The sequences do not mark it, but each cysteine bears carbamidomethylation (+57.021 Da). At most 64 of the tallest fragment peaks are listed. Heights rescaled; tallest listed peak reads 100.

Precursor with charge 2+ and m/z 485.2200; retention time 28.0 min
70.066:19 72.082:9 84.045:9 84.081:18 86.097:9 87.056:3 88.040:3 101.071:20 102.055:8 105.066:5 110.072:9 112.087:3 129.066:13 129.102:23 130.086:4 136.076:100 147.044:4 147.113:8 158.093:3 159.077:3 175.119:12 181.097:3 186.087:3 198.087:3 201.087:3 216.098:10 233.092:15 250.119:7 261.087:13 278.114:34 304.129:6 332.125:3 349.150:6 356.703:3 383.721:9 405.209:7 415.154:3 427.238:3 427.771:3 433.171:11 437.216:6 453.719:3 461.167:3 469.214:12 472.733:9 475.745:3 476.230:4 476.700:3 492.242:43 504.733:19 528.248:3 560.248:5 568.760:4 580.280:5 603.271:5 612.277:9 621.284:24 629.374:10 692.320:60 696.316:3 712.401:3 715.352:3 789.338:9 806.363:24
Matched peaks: [(84.045, "E-H2O immonium"), (87.056, "N immonium"), (102.055, "E immonium"), (112.087, "R-NH3 immonium"), (136.076, "Y immonium"), (158.093, "y1-NH3"), (175.119, "y1"), (186.087, "NA internal"), (201.087, "AE internal"), (250.119, "a2"), (261.087, "b2-NH3"), (278.114, "b2"), (332.125, "b3-NH3"), (349.150, "b3"), (405.209, "y3"), (461.167, "b4-NH3"), (476.700, "p-NH3++"), (492.242, "y4"), (603.271, "y5-H2O"), (621.284, "y5"), (692.320, "y6"), (789.338, "y7-NH3"), (806.363, "y7")]
Candidate sequences:
- YNAESTER, high
Monoisotopic mass: 968.4199 Da | Precursor mass error: +5.7 ppm | Matched intensity: 55% | Bond coverage: 6 of 7 | Source protein: Presenilin-1 (PSEN1, P49768) | Position in protein: 315-322 | Taxon: Homo sapiens | Residues the ladder does not order: T6-E7

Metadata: Species sampled: Homo sapiens. Conditions of this sample: material: glioblastoma cell line cells. Fragmentation: HCD.